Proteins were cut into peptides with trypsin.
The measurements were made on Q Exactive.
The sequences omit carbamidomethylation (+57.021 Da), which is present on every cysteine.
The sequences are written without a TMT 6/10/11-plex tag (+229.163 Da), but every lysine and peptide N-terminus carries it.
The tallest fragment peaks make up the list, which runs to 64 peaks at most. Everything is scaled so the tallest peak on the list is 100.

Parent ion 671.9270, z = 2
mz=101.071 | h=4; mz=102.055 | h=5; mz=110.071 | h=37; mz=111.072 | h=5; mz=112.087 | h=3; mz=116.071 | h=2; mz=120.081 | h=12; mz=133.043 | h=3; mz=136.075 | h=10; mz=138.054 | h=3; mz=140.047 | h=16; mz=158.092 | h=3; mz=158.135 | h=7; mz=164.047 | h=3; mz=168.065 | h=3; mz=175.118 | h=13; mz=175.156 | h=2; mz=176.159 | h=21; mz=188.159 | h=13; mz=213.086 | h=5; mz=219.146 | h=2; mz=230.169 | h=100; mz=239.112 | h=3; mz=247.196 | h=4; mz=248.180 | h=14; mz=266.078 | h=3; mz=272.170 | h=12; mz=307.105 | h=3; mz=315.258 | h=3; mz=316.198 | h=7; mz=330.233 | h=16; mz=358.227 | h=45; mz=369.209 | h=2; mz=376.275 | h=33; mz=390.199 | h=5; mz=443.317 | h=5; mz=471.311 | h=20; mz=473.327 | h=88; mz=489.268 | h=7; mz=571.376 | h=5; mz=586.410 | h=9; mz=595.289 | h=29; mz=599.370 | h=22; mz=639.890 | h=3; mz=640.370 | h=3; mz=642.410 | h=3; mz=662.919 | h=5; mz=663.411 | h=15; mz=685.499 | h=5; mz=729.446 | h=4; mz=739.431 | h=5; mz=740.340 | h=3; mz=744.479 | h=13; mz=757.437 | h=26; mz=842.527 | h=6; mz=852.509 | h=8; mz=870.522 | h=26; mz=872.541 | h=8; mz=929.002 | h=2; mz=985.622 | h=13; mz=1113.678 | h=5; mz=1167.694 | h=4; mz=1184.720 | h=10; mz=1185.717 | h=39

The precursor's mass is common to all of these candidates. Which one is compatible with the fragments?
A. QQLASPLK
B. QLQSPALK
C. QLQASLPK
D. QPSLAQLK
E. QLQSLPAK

It's C: QLQASLPK.

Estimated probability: 0.99
Fragment assignments: Imm-Q at 101.071, tag ion at 230.169, a1 at 330.233, b1 at 358.227, ASLP internal at 369.209, y1 at 376.275, a2 at 443.317, b2 at 471.311, y2 at 473.327, a3 at 571.376, y3 at 586.410, b3 at 599.370, precursor-H2O++ at 662.919, precursor-NH3++ at 663.411, a5 at 729.446, b5-H2O at 739.431, y5 at 744.479, b5 at 757.437, a6 at 842.527, b6-H2O at 852.509, b6 at 870.522, y6 at 872.541, y7 at 985.622